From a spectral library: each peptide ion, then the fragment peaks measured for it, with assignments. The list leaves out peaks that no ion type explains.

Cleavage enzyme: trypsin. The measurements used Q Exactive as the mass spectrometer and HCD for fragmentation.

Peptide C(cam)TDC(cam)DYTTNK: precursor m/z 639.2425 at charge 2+
m/z 129.103 (999) = y1-H2O; m/z 130.087 (261) = y1-NH3; m/z 133.043 (821) = a1; m/z 136.076 (632) = Y immonium;
m/z 147.113 (941) = y1; m/z 234.091 (760) = a2; m/z 244.130 (327) = y2-NH3; m/z 261.156 (433) = y2;
m/z 262.089 (395) = b2; m/z 362.205 (480) = y3; m/z 380.146 (367) = internal-DYT; m/z 463.253 (468) = y4;
m/z 626.315 (352) = y5; m/z 741.343 (352) = y6; m/z 901.375 (432) = y7; m/z 1016.402 (926) = y8;
m/z 1117.455 (279) = y9
Conf.: 99%

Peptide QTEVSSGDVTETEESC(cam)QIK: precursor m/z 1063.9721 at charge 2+
m/z 102.055 (134) = E immonium; m/z 147.113 (131) = y1; m/z 212.103 (274) = b2-H2O; m/z 213.087 (170) = b2-NH3;
m/z 230.114 (595) = b2; m/z 231.098 (140) = internal-TE; m/z 341.147 (398) = b3-H2O; m/z 342.129 (465) = b3-NH3;
m/z 347.120 (146) = internal-SSGD; m/z 359.157 (699) = b3; m/z 440.218 (330) = b4-H2O; m/z 441.198 (351) = b4-NH3;
m/z 458.228 (237) = b4; m/z 527.246 (128) = b5-H2O; m/z 528.235 (262) = b5-NH3; m/z 548.283 (170) = y4;
m/z 635.318 (413) = y5; m/z 764.359 (238) = y6; m/z 786.328 (138) = b8-H2O; m/z 804.336 (128) = b8;
m/z 893.408 (260) = y7; m/z 994.454 (625) = y8; m/z 1054.973 (680) = parent-H2O^2; m/z 1123.492 (463) = y9;
m/z 1224.546 (999) = y10; m/z 1323.622 (335) = y11; m/z 1438.630 (193) = y12; m/z 1495.666 (537) = y13;
m/z 1582.696 (595) = y14; m/z 1669.729 (969) = y15
Conf.: 99%